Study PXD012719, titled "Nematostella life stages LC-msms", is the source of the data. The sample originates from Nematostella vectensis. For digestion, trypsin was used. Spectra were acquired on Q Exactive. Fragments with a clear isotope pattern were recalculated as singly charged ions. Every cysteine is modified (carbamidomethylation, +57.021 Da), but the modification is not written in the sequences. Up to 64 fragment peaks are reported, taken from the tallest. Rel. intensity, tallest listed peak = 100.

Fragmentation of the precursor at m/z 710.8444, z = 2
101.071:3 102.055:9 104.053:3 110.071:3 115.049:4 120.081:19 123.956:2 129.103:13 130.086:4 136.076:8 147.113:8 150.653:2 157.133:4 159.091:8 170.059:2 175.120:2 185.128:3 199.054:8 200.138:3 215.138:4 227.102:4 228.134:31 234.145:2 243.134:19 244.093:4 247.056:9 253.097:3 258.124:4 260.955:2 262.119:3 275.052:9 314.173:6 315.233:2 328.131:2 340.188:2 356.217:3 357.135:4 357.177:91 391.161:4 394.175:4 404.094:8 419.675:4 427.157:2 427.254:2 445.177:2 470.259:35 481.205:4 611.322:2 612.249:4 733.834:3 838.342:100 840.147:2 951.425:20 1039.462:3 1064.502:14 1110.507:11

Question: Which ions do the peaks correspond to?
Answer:
mz,ion
147.113,y1 +K
234.145,y2 +S
394.175,y3 +C
481.205,y4 +S
612.249,y5 +M
838.342,y7 +PE
419.675,y7^2
951.425,y8 +L
1064.502,y9 +L
115.049,b1 +(+43.01)-A
228.134,b2 +L
357.177,b3 +E
470.259,b4 +L
129.103,y1-H2O
130.086,y1-NH3
200.138,a2
215.138,LE-CO internal
227.102,PE internal
243.134,LE internal
340.188,LPE internal
356.217,LEL internal
445.177,PEMS internal
102.055,imm(E)
104.053,imm(M)

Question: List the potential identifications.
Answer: (+43.01)-ALELLPEMSCSK
Confidence: 0.90

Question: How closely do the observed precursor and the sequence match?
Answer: The expected m/z is 710.8442, making the error +0.3 ppm.

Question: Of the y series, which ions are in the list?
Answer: y1, y2, y3, y4, y5, y7, y8 and y9.

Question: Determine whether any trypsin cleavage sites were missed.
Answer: Zero.